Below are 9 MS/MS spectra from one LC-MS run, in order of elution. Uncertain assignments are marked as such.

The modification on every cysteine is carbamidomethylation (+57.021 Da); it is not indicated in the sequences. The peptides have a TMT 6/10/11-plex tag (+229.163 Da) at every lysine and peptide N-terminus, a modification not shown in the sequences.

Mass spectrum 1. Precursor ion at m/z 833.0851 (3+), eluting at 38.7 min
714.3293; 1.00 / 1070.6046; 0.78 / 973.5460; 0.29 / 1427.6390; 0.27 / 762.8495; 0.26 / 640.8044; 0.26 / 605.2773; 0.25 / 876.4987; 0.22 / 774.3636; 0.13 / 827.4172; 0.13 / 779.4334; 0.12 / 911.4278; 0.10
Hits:
#1 Y(+79.97)STLHTQSAEPPPPPEPARI [0.90]
Theoretical neutral mass: 2496.2253 Da | Bond coverage: 6 of 19 | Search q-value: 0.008 | From protein: CD99 antigen-like protein 2 (CD99L2, Q8TCZ2)
Marked peaks:
- y7, 779.4334
- y8, 876.4987
- y9, 973.5460
- y10, 1070.6046
- b4, 774.3636
- b5, 911.4278
- b10, 1427.6390
- b10^2, 714.3293
- b11^2, 762.8495
- b8-18^2, 605.2773
- b9-18^2, 640.8044
- parent-17^3, 827.4172

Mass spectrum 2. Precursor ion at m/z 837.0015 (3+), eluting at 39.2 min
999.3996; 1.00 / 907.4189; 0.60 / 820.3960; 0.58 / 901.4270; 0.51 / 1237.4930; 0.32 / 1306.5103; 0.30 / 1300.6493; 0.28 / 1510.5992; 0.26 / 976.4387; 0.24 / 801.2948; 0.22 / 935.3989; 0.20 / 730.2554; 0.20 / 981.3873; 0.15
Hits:
#1 TASDTDSSY(+79.97)CIPTAGM(+15.99)S(+79.97)PSR [0.65]
#2 TASDTDSSY(+79.97)CIPTAGM(+15.99)SPS(+79.97)R [0.15]
#3 TASDTDSS(+79.97)YCIPTAGM(+15.99)S(+79.97)PSR [0.05]
From protein: GRB2-associated-binding protein 1 (GAB1, Q13480)
Marked peaks (top candidate):
- y6, 730.2554
- y7, 801.2948
- y9, 999.3996
- b6, 820.3960
- b7, 907.4189
- b9, 1237.4930
- b11, 1510.5992
- y9-98, 901.4270
- y9-64, 935.3989
- y9-18, 981.3873
- b8-18, 976.4387

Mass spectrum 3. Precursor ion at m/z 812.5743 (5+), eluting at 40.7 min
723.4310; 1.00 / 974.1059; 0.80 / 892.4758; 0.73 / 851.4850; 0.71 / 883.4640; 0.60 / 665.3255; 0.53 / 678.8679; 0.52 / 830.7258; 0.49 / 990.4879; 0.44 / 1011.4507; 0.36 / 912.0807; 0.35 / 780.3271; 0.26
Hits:
#1 LPPGEQCEGEEDTEY(+79.97)MTPSSRPLRPLDTSQSSR [0.35]
#2 LPPGEQCEGEEDTEYMT(+79.97)PSSRPLRPLDTSQSSR [0.15]
Marked peaks (top candidate):
- y6, 665.3255
- y9, 990.4879
- y12^2, 678.8679
- y16^2, 892.4758
- b5, 723.4310
- b6, 851.4850
- y16-18^2, 883.4640

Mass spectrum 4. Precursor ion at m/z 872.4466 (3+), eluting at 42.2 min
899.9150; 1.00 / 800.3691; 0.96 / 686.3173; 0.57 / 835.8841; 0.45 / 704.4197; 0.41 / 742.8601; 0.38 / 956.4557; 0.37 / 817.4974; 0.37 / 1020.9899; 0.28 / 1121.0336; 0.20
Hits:
#1 ARQY(+79.97)TSPEEIDAQLQAEK [0.85]
Theoretical neutral mass: 2614.3046 Da | Bond coverage: 6 of 17 | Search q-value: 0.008 | From protein: 28 kDa heat- and acid-stable phosphoprotein (PDAP1, Q13442)
Marked peaks:
- y4, 704.4197
- y5, 817.4974
- b9^2, 686.3173
- b10^2, 742.8601
- b11^2, 800.3691
- b12^2, 835.8841
- b13^2, 899.9150
- b14^2, 956.4557

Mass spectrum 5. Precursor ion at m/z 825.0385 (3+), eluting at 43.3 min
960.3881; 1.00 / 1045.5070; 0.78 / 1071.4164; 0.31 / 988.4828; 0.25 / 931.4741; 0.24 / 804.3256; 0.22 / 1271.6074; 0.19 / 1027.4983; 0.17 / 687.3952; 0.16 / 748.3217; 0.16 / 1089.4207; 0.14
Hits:
#1 SLAADDEGGPELEPDY(+79.97)GTATR [0.90]
Theoretical neutral mass: 2472.0896 Da | Bond coverage: 8 of 20 | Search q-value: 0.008 | From protein: Splicing regulator ARVCF (ARVCF, O00192)
Marked peaks:
- y6, 748.3217
- y8, 960.3881
- y9, 1089.4207
- b5, 687.3952
- b7, 931.4741
- b8, 988.4828
- b9, 1045.5070
- b11, 1271.6074
- y9-18, 1071.4164
- b9-18, 1027.4983

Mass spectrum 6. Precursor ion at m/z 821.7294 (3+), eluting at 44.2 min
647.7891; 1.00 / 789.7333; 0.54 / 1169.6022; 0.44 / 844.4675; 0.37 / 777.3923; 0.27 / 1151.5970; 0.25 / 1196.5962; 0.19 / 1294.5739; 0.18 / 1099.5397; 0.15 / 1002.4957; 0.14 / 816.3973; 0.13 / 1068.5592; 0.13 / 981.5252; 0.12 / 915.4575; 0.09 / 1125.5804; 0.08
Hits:
#1 LSLEGDHSTPPSAY(+79.97)GS(+79.97)VK [0.70]
#2 LSLEGDHSTPPS(+79.97)AY(+79.97)GSVK [0.15]
Marked peaks (top candidate):
- y9, 1294.5739
- y9^2, 647.7891
- b6, 844.4675
- b7, 981.5252
- b8, 1068.5592
- b9, 1169.6022
- y6-98, 915.4575
- y7-98, 1002.4957
- y8-98, 1099.5397
- y9-98, 1196.5962
- b9-18, 1151.5970

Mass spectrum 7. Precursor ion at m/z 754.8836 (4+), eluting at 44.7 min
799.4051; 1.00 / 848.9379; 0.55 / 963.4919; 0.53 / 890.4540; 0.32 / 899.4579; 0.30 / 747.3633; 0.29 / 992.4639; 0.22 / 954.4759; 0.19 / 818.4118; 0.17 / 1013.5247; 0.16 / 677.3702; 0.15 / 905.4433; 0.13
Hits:
#1 MDKNASTFEDVTQVSSAY(+79.97)QK [0.90]
Theoretical neutral mass: 3015.4869 Da | Bond coverage: 9 of 19 | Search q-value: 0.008 | From protein: Src substrate cortactin (CTTN, Q14247)
Marked peaks:
- y3, 747.3633
- y4, 818.4118
- y5, 905.4433
- y6, 992.4639
- b8^2, 677.3702
- b10^2, 799.4051
- b11^2, 848.9379
- b12^2, 899.4579
- b13^2, 963.4919
- b12-18^2, 890.4540
- b13-18^2, 954.4759

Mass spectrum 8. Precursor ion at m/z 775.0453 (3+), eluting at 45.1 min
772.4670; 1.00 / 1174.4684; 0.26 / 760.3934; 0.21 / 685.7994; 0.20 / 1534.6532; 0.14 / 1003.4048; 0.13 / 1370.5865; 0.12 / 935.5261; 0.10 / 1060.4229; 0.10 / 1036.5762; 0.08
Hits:
#1 GQESEY(+79.97)GNITYPPAMK [0.85]
#2 GQES(+79.97)EYGNITYPPAMK [0.05]
Theoretical neutral mass: 2322.1009 Da | Bond coverage: 6 of 15 | From protein: Tyrosine-protein phosphatase non-receptor type 6 (PTPN6, P29350)
Marked peaks (top candidate):
- y5, 772.4670
- y6, 935.5261
- y7, 1036.5762
- b6, 1003.4048
- b7, 1060.4229
- b8, 1174.4684
- b10-18, 1370.5865
- b11-17, 1534.6532

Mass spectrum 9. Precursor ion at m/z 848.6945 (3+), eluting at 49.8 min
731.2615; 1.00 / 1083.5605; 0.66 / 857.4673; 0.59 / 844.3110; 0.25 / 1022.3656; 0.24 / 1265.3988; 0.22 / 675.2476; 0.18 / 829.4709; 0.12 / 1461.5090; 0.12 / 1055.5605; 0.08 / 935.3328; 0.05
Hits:
#1 GPVSGTEPEPVY(+79.97)SMEAADY(+79.97)R [0.90]
Theoretical neutral mass: 2543.0531 Da | Bond coverage: 6 of 19 | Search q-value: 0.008 | From protein: Src substrate cortactin (CTTN, Q14247)
Marked peaks:
- y5, 675.2476
- y7, 935.3328
- y8, 1022.3656
- y9, 1265.3988
- y11, 1461.5090
- y11^2, 731.2615
- y13^2, 844.3110
- b7, 857.4673
- b9, 1083.5605
- a9, 1055.5605

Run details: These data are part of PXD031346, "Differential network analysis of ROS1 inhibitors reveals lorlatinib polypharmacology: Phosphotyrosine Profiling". The sample derives from Homo sapiens. Cell lysates digested; phosphotyrosine peptides enriched by anti-pY immunoaffinity (PTMScan), TMT 11-plex labelled with DMSO bulk calibrator channel, pooled, IMAC-enriched, spiked with retention-time peptides; LC-MS/MS on Q Exactive. Sample details: strain: CUTO28; material: cells; health: ROS1-fusion-positive lung cancer; extract: phosphotyrosine peptides (immunoaffinity and IMAC enrichment); multiplexed conditions: four ROS1 inhibitors (including lorlatinib) and vehicle (DMSO), plus DMSO calibrator channel. The digestion used trypsin. MS instrument: Q Exactive.